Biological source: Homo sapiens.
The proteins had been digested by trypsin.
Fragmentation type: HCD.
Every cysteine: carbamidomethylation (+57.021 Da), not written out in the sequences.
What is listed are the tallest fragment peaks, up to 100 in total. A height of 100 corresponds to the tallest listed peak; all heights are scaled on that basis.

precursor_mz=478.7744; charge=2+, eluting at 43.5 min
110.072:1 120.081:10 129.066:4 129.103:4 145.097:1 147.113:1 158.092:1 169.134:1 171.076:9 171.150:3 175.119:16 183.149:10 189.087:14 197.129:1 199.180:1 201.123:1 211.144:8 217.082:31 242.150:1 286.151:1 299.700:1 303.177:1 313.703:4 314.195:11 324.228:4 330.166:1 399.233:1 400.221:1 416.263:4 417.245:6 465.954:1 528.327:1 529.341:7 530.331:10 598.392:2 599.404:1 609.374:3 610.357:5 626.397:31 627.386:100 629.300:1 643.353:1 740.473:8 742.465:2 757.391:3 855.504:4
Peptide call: TDIPLLQ[Deamidated]R
How sure: secure, 99%
Mods: deamidation on Q7
Formula: C42H73N11O14
Explained intensity: 69%
From protein: Ras association domain-containing protein 6 (RASSF6, Q6ZTQ3)
Position in protein: 280-287
Protein's organism: Homo sapiens
Order not fixed by the main ion series: L6-Q7
Ions assigned:
  158.092 y1-NH3+
  175.119 y1+
  183.149 int(IP-CO)
  189.087 a2+
  211.144 int(IP)
  217.082 b2+
  286.151 y2-H2O+
  314.195 y5++
  324.228 int(IPL)
  330.166 b3+
  399.233 y3-H2O+
  400.221 y3-NH3+
  417.245 y3+
  530.331 y4+
  610.357 y5-NH3+
  627.386 y5+
  740.473 y6+
  855.504 y7+